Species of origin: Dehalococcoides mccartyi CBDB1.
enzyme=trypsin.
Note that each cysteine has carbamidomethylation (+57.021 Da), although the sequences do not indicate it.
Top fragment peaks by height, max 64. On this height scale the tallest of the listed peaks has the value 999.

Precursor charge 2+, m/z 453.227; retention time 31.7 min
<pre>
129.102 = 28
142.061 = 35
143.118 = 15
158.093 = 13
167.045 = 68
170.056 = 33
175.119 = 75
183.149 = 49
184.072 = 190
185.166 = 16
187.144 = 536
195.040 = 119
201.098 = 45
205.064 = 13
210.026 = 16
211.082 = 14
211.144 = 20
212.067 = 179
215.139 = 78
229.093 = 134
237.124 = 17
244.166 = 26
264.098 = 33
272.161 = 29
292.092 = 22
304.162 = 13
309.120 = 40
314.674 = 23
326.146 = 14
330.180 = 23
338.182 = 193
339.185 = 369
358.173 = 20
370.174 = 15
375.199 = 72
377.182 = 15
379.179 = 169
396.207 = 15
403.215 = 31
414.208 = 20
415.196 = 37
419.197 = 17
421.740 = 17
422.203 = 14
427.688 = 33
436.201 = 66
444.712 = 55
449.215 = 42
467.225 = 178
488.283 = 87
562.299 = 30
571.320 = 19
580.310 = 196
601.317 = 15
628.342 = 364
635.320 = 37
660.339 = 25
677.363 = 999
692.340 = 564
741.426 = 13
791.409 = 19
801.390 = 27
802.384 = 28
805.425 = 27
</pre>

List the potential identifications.
#1 NNPLEYR 0.99

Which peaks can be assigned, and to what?
158.09 y1-NH3
175.12 y1
183.15 internal PL-CO
201.10 a2
211.08 b2-H2O
211.14 internal PL
212.07 b2-NH3
229.09 b2
309.12 b3-NH3
326.15 b3
330.18 y5-H2O²⁺
338.18 y2
339.19 y5²⁺
396.21 y6²⁺
422.20 b4-NH3
444.71 parent-NH3²⁺
449.22 y3-H2O
467.23 y3
562.30 y4-H2O
580.31 y4
660.34 y5-NH3
677.36 y5
791.41 y6
Likely co-fragmented peptide: TLGM(+15.99)IAER (2+, m/z 453.74): b2 215.14, b3 272.16, y2 304.16, y3 375.20, b4 419.20, y4 488.28, y5 635.32, y6 692.34, y7 805.43